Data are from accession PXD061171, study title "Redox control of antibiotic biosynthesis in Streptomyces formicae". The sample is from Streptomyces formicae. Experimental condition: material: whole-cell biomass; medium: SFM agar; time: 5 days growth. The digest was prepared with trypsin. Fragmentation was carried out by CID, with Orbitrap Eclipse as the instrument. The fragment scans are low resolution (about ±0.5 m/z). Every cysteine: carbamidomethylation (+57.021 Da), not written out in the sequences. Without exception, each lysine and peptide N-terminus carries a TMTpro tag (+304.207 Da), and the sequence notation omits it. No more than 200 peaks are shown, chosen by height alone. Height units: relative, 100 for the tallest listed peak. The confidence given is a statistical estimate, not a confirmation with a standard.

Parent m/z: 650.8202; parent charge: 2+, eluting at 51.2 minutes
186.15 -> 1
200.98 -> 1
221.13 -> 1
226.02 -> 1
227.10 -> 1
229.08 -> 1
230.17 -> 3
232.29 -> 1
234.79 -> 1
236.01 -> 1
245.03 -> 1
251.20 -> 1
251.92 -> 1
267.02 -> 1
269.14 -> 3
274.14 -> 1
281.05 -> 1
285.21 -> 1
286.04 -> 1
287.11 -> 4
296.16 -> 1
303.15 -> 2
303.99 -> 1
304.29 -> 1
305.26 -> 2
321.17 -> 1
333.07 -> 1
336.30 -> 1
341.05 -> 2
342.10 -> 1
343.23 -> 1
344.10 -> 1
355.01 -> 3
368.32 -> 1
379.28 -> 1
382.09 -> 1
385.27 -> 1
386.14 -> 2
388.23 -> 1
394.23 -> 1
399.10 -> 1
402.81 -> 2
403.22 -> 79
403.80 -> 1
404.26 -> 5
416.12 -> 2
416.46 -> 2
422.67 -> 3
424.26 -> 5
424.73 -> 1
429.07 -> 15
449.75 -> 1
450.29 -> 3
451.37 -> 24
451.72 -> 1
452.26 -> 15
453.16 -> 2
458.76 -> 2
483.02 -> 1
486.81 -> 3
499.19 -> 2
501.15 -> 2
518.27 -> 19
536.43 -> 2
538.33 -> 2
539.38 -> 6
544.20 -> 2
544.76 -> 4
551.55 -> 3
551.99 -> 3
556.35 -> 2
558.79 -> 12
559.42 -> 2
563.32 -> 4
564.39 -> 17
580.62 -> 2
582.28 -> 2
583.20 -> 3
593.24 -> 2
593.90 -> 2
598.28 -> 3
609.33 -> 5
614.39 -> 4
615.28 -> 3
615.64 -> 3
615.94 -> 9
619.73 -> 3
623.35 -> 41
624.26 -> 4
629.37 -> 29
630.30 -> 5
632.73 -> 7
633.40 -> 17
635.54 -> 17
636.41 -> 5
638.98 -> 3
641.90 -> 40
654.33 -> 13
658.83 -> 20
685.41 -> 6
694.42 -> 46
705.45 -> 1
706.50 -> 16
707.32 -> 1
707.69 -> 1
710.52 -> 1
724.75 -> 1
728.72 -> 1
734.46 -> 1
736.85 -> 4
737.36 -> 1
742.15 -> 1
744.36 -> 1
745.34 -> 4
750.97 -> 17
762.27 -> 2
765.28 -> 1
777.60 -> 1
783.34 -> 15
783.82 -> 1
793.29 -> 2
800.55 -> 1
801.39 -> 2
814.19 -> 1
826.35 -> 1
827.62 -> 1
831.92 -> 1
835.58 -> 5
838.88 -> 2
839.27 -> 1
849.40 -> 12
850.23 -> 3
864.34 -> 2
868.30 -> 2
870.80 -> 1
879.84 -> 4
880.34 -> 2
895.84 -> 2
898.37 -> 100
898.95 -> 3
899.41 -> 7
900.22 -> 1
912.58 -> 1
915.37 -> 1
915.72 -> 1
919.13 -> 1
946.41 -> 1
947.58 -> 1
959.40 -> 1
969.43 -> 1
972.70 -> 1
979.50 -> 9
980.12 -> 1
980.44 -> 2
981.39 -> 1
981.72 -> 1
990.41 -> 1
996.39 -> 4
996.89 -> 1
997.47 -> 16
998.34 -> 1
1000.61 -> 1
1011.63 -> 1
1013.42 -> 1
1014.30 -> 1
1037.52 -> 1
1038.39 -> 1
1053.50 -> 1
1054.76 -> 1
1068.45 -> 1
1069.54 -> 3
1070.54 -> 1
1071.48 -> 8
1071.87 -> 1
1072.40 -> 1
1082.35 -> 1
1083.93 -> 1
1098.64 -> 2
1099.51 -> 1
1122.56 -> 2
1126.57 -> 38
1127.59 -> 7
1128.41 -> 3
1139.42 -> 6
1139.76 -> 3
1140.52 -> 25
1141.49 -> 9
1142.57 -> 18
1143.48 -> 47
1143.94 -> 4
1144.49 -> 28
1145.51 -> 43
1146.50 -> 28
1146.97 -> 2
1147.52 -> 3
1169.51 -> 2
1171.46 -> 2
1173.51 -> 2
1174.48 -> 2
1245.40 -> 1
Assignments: 403.22 -> y3 +VER; 518.27 -> y4 +D; 849.40 -> y7 +SDE; 452.26 -> b1 +F; 539.38 -> b2 +S; 654.33 -> b3 +D; 783.34 -> b4 +E; 898.37 -> b5 +D; 997.47 -> b6 +V; 1126.57 -> b7 +E; 287.11 -> y2-NH3; 629.37 -> y5-H2O; 745.34 -> y6-NH3; 979.50 -> b6-H2O; 424.26 -> a1; 641.90 -> precursor-H2O++; 453.16 -> b1 M+1; 850.23 -> y7 M+1; 998.34 -> b6 M+1; 1127.59 -> b7 M+1
Interpretation: FSDEDVER
Probability: 0.99
Modifications: only the fixed ones
Share of listed intensity explained: 36%